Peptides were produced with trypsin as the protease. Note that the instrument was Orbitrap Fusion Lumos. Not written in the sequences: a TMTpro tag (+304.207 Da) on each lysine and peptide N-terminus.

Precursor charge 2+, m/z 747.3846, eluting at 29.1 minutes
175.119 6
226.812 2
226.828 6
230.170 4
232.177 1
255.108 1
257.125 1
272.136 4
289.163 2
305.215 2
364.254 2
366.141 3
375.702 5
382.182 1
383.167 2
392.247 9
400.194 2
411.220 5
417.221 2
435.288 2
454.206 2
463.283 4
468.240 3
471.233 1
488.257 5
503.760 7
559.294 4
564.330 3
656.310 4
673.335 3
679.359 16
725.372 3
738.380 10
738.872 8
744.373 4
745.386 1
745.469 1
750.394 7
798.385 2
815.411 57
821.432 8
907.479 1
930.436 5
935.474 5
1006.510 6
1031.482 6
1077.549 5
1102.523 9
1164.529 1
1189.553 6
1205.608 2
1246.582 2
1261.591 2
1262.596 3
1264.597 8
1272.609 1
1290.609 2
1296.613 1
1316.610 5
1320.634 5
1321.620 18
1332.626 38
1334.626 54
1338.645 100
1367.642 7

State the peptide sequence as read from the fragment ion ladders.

The neutral mass calculated from the precursor m/z 747.3846 and charge 2+ is 1492.755 Da.

y series, C-terminal residue first, counted from water plus a proton (19.018):
y1 175.119: +156.101 = R
y2 289.163: +114.044 = N
y3 417.221: +128.058 = Q
y4 488.257: +71.036 = A
y5 559.294: +71.037 = A
y6 673.335: +114.041 = N
y7 744.373: +71.038 = A
y8 815.411: +71.038 = A
y9 930.436: +115.025 = D
y10 1031.482: +101.046 = T
y11 1102.523: +71.041 = A
Delta (MH+ - last y): 391.24 = S with the terminal +304.21

b series (read from the N-terminus; start 1.007, a proton):
b1 392.247: +391.240 = S with the terminal +304.21
b2 463.283: +71.036 = A
b3 564.330: +101.047 = T
b4 679.359: +115.029 = D
b5 750.394: +71.035 = A
b6 821.432: +71.038 = A
b7 935.474: +114.042 = N
b8 1006.510: +71.036 = A
b9 1077.549: +71.039 = A
b10 1205.608: +128.059 = Q
(MH+ - H2O) less the final b ion: 270.14 = possibly N + R (order not shown)

The matching sequence is SATDAANAAQNR, which has a calculated mass of 1492.755 Da.

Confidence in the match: high
Ions assigned:
- 175.12: y1
- 257.13: int. AAN
- 272.14: y2-NH3
- 289.16: y2
- 305.22: cleaved tag
- 364.25: a1
- 392.25: b1
- 400.19: y3-NH3
- 417.22: y3
- 435.29: a2
- 463.28: b2
- 471.23: y4-NH3
- 488.26: y4
- 559.29: y5
- 564.33: b3
- 656.31: y6-NH3
- 673.34: y6
- 679.36: b4
- 738.38: prec-H2O^2+
- 738.87: prec-NH3^2+
- 744.37: y7
- 750.39: b5
- 798.39: y8-NH3
- 815.41: y8
- 821.43: b6
- 907.48: a7
- 930.44: y9
- 935.47: b7
- 1006.51: b8
- 1031.48: y10
- 1077.55: b9
- 1102.52: y11
- 1205.61: b10